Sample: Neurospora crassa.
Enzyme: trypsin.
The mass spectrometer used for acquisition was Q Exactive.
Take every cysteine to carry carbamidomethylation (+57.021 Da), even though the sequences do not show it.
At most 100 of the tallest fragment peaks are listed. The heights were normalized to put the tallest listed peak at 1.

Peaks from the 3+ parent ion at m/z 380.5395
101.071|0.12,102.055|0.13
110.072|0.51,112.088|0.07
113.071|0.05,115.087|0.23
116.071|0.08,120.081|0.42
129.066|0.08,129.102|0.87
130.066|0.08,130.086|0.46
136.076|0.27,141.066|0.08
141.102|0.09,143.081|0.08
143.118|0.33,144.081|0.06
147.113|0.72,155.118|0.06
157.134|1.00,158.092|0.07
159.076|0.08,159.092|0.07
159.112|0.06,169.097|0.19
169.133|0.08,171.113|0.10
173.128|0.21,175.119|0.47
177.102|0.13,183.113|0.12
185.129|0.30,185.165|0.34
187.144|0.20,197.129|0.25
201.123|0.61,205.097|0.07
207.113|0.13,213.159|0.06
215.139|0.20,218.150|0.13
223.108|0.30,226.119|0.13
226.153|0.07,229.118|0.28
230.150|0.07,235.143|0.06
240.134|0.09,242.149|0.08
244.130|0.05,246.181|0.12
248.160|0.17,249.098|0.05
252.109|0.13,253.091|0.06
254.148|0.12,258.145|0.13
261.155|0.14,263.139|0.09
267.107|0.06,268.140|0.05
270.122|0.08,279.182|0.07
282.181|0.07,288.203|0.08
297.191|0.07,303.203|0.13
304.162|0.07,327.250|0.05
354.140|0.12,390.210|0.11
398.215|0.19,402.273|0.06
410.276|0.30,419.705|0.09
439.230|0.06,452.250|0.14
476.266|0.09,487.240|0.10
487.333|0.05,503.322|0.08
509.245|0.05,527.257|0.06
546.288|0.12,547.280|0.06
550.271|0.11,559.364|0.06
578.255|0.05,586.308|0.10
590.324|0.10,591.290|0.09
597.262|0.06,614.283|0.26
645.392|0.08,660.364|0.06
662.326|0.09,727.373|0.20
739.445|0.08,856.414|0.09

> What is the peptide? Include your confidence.
#1 ALVEISEHNK [0.99]

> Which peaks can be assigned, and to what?
Imm-E 102.055, Imm-H 110.072, y1-H2O 129.102, y1-NH3 130.086, y1 147.113, a2 157.134, b2 185.129, y2-NH3 244.130, y2 261.155, internal SEH 354.140, y3 398.215, y7-H2O++ 419.705, y4-H2O 509.245, y4 527.257, y5-NH3 597.262, y5 614.283, y6 727.373, y7 856.414

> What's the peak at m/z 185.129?
The signal at m/z 185.129 is annotated b2: the first 2 residues (AL), charge 1+.

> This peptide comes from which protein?
Signal recognition particle subunit SRP68 (NCU10927, A7UWE1), residues 519 to 528.